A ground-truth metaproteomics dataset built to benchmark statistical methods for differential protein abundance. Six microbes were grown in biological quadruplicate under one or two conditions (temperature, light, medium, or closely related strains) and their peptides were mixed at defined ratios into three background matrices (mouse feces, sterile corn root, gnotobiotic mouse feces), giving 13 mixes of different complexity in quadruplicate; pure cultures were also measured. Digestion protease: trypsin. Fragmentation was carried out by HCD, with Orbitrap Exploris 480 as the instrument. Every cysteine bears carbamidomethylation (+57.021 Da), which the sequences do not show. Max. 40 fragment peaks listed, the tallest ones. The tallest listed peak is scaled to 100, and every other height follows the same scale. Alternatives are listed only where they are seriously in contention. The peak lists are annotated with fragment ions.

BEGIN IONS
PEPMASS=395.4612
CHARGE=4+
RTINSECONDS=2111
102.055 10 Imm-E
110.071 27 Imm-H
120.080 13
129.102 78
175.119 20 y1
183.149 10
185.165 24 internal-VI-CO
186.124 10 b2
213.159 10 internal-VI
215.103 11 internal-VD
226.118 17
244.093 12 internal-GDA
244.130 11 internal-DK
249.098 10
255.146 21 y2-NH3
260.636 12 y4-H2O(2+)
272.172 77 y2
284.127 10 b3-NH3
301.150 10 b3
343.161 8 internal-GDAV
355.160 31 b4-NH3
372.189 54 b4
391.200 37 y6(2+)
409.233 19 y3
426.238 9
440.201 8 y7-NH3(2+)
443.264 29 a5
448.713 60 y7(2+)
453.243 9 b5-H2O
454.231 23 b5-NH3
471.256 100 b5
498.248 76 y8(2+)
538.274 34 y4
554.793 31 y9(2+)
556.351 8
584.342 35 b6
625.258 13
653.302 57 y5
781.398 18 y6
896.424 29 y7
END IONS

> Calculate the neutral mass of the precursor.
1577.816 Da = 4 × (m/z − 1.00728).

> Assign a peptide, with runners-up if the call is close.
KGDAVIVDKDEHPR
Estimated confidence: secure, 99%
Other candidates: none in contention

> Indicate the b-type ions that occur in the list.
b2, b3, b4, b5 and b6.